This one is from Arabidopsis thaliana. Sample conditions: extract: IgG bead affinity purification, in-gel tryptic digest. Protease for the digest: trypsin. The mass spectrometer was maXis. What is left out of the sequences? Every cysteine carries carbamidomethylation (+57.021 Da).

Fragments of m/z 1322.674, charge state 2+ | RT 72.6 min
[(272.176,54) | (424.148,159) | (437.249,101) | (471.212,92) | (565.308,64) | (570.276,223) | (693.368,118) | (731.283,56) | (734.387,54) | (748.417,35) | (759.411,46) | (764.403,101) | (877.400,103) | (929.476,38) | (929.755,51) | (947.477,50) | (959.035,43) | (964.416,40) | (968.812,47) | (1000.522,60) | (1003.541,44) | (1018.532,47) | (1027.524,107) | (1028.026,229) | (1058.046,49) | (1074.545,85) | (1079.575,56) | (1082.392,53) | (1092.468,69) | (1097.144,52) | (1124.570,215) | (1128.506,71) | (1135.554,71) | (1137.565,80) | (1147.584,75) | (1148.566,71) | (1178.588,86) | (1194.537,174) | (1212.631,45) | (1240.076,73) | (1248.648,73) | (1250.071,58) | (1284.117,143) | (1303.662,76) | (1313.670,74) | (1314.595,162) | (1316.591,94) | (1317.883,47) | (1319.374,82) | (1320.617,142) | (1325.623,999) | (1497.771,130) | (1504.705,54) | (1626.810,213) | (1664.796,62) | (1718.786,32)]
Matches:
1. LQLLGSYGWEPSSFTTLAQQYVR - 0.90
Cleavages seen: 8 of 22; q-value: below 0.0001; Protein's organism: Arabidopsis thaliana; Neutral mass: 2643.333 Da
Annotated peaks: 437.249 [y3], 565.308 [y4], 693.368 [y5], 764.403 [y6], 1000.522 [b9-H2O], 1018.532 [b9], 1079.575 [y9], 1147.584 [b10], 1313.670 [y11], 1497.771 [y13], 1626.810 [y14]